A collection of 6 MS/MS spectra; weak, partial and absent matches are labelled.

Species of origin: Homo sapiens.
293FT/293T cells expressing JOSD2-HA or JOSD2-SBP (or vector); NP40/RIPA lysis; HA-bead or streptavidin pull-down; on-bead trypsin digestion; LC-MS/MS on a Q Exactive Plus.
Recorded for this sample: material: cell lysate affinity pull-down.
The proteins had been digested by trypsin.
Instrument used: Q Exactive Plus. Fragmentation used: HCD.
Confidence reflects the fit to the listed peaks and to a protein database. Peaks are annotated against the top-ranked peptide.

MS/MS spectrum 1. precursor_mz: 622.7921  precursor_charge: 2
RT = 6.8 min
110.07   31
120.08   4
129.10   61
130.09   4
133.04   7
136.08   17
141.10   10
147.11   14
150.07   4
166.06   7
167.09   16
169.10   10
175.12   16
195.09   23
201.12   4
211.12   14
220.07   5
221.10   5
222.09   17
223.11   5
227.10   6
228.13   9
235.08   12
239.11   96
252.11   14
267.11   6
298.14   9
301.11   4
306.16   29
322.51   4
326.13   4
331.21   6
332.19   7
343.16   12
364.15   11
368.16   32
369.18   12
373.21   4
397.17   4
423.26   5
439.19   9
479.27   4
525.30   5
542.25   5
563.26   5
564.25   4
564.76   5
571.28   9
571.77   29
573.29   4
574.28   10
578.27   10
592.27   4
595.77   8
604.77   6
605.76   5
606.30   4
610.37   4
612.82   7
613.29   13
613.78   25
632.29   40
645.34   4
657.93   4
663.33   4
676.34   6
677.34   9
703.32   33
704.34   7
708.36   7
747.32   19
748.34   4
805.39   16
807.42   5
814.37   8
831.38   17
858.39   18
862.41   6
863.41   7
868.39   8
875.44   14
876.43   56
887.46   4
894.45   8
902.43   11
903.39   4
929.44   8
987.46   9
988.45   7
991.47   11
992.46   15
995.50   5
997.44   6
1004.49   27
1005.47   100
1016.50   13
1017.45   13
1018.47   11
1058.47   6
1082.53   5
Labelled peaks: none
Peptide: no confident match

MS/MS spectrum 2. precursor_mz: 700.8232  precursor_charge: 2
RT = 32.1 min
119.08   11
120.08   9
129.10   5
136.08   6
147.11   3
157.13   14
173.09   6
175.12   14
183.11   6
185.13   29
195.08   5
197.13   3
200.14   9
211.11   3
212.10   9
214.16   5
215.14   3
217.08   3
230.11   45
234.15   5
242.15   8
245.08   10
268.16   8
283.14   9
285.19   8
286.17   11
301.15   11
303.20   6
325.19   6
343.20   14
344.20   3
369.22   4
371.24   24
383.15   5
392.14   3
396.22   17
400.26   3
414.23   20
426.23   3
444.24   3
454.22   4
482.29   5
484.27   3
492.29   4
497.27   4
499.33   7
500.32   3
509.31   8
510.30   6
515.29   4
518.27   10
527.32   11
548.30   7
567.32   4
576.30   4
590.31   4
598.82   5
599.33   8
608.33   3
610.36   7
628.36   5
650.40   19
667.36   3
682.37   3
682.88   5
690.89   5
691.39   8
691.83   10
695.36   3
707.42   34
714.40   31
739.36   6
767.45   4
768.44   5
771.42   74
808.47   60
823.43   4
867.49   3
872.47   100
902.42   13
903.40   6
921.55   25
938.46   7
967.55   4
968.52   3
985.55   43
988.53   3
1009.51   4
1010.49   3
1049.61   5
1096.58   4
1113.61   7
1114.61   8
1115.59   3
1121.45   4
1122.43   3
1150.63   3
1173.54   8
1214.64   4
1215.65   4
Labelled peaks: none
Peptide: unknown

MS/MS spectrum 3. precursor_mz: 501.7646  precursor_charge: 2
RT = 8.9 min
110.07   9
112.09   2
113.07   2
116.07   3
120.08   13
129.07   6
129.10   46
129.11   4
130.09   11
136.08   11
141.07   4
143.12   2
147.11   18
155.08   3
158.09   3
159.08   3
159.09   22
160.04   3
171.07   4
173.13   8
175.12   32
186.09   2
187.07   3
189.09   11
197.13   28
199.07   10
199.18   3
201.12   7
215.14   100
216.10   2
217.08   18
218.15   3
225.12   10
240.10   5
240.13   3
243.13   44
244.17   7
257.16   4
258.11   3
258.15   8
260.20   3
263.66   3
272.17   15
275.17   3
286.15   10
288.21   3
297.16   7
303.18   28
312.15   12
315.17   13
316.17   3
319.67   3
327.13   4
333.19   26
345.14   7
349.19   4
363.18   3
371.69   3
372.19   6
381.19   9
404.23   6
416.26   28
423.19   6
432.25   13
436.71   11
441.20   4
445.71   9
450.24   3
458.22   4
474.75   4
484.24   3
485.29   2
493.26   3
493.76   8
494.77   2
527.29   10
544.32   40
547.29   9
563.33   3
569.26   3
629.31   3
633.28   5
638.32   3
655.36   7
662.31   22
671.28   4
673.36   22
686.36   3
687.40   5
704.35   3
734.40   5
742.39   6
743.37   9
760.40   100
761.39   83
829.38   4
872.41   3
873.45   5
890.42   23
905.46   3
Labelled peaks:
m/z 112.09: imm. R-NH3
m/z 129.11: imm. R
m/z 158.09: y1-NH3
m/z 173.13: LS-CO internal
m/z 175.12: y1
m/z 189.09: SE-CO internal
m/z 199.07: SE-H2O internal
m/z 201.12: LS internal
m/z 215.14: a2
m/z 217.08: SE internal
m/z 225.12: b2-H2O
m/z 243.13: b2
m/z 286.15: y2-NH3
m/z 303.18: y2
m/z 312.15: b3-H2O
m/z 327.13: SEQ-H2O internal
m/z 345.14: SEQ internal
m/z 371.69: y6-H2O++
m/z 372.19: y6-NH3++
m/z 416.26: y3
m/z 441.20: b4-H2O
m/z 458.22: LSEQ internal
m/z 527.29: y4-NH3
m/z 544.32: y4
m/z 569.26: b5-H2O
m/z 655.36: y5-H2O
m/z 673.36: y5
m/z 742.39: y6-H2O
m/z 743.37: y6-NH3
m/z 760.40: y6
Peptide: ELSEQIQR, probability 95%
Share of listed intensity explained: 49%
Protein match: Ezrin (EZR, P15311)

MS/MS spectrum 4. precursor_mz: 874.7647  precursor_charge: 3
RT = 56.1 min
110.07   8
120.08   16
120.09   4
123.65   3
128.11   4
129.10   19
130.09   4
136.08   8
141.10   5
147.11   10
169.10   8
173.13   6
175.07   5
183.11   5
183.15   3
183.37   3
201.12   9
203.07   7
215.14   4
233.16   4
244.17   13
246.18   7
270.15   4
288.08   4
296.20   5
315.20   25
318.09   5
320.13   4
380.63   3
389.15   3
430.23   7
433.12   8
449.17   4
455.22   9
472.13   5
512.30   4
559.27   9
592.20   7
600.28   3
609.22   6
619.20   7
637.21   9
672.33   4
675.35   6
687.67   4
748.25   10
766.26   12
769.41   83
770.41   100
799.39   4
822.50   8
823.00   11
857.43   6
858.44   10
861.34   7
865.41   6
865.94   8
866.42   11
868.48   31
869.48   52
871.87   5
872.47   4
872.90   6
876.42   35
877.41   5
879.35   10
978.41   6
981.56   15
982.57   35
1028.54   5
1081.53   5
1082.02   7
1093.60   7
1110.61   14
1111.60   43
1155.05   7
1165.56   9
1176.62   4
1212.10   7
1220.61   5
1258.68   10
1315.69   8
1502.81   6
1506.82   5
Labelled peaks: none
Peptide: unassigned

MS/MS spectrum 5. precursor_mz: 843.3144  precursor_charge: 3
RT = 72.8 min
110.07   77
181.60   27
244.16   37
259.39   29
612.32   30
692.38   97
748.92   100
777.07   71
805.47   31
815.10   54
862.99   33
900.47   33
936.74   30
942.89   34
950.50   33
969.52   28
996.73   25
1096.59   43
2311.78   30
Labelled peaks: none
Peptide: none found

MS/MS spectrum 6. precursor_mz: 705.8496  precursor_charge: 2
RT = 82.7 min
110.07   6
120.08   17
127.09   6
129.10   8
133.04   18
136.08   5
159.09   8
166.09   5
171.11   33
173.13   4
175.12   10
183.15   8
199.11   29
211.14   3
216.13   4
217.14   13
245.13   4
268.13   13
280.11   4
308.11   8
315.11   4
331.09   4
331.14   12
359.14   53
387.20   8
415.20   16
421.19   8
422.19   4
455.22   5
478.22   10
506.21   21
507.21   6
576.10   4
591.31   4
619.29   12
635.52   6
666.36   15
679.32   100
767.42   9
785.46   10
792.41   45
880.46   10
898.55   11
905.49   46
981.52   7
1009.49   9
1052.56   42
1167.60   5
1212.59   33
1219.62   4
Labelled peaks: none
Peptide: no peptide assigned